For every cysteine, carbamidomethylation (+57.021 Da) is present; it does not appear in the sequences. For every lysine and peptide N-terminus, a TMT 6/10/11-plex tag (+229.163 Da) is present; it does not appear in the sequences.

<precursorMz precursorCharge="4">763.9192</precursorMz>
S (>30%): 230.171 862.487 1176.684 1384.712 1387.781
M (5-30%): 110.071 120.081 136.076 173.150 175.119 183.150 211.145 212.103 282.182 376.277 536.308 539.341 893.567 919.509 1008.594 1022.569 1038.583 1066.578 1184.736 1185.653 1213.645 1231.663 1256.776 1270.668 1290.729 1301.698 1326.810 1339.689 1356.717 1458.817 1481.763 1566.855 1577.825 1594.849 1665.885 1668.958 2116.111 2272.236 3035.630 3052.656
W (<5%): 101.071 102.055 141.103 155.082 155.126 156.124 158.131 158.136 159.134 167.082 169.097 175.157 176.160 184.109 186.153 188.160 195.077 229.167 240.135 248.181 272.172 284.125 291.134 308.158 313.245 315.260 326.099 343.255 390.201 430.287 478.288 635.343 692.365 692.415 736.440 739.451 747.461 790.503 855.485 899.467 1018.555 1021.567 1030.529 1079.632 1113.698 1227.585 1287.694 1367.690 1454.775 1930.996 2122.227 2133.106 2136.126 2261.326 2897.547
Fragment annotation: 376.277 is y1 +K; 536.308 is y2 +C; 893.567 is y3 +K; 1008.594 is y4 +D; 1079.632 is y5 +A; 1176.684 is y6 +P; 1290.729 is y7 +N; 1387.781 is y8 +P; 1458.817 is y9 +A; 1668.958 is y11 +PL; 390.201 is b1 +C; 747.461 is b2 +K; 862.487 is b3 +D; 919.509 is b4 +G; 1066.578 is b5 +F; 1213.645 is b6 +F; 1270.668 is b7 +G; 1384.712 is b8 +N; 1481.763 is b9 +P; 1594.849 is b10 +L; 1665.885 is b11 +A; 1367.690 is b8-NH3; 1577.825 is b10-NH3; 1038.583 is a5; 1185.653 is a6; 1356.717 is a8; 1566.855 is a10; 3052.656 is p; 141.103 is internal AP-CO; 169.097 is internal AP; 183.150 is internal PL-CO; 184.109 is internal NP-CO; 211.145 is internal PL; 212.103 is internal NP; 282.182 is internal PLA; 284.125 is internal PAD; 120.081 is imm(F); 230.171 is intact tag
Match: CKDGFFGNPLAPNPADKCK
Estimated probability: 0.99
Formula: C125[13C]16H222N30[15N]4O36S2; Precursor error: +1.0 ppm; Bond coverage: 18 of 18; Protein match: Laminin subunit gamma-1 (LAMC1, P11047); Position in protein: 864-882; Observed mass: 3051.648 Da; Order not shown by the fragments: none

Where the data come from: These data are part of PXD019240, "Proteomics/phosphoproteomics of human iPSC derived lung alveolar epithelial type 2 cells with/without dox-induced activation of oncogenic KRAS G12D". The sample was sourced from Homo sapiens. Recorded for this sample: strain: iPSC line with NKX2-1 GFP and SFTPC tdTomato reporters; material: iPSC-derived alveolar epithelial type 2 cells; genotype: doxycycline-inducible KRAS G12D in AAVS1; extract: whole proteome; tmt mix: doxycycline vs vehicle. Digestion was done with trypsin. Analysis was carried out on Q Exactive HF-X. Peaks come from MaxQuant's processed lists, in which most multiply charged fragments are given as 1+.